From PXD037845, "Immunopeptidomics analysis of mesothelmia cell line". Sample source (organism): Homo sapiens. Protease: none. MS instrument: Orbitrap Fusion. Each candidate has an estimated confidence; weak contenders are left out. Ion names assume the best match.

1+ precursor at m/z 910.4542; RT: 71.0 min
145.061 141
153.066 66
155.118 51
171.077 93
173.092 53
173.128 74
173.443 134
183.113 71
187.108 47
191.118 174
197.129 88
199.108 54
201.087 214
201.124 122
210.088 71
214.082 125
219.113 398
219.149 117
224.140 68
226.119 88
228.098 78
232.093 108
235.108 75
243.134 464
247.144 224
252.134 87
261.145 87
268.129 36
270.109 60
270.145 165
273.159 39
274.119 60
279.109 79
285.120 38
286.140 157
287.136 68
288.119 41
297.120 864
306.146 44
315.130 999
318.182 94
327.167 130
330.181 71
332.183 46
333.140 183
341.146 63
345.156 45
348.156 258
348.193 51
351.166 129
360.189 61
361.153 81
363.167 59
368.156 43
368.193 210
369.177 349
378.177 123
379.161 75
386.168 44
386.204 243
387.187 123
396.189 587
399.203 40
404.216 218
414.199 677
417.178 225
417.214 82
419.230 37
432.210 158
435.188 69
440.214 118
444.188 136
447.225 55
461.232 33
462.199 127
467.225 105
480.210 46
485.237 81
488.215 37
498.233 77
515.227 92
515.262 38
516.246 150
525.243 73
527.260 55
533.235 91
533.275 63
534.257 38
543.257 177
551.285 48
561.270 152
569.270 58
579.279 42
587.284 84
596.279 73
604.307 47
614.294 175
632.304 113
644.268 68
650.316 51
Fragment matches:
145.061,b_2
232.093,b_3
243.134,y_2-H2O
261.145,y_2
315.130,b_4-H2O
318.182,internal VFA
330.181,internal TVF-H2O
332.183,y_3
333.140,b_4
348.156,internal FAE
348.193,internal TVF
404.216,a_5
414.199,b_5-H2O
419.230,internal TVFA
432.210,b_5
447.225,internal VFAE
551.285,a_6
561.270,b_6-H2O
579.279,b_6
632.304,b_7-H2O
650.316,b_7
Likeliest peptide: SGSTVFAEI
Probability: 0.99
Modified residues: none; Formula: C40H63N9O15; Precursor error: +2.8 ppm; Share of listed intensity explained: 31%; Bonds covered: 6 of 8; Source protein: AP-3 complex subunit mu-1 (AP3M1, Q9Y2T2); Protein positions: 194-202; Organism: Homo sapiens; Neutral mass: 909.447 Da; Order not fixed by the main ion series: S1-G2, E8-I9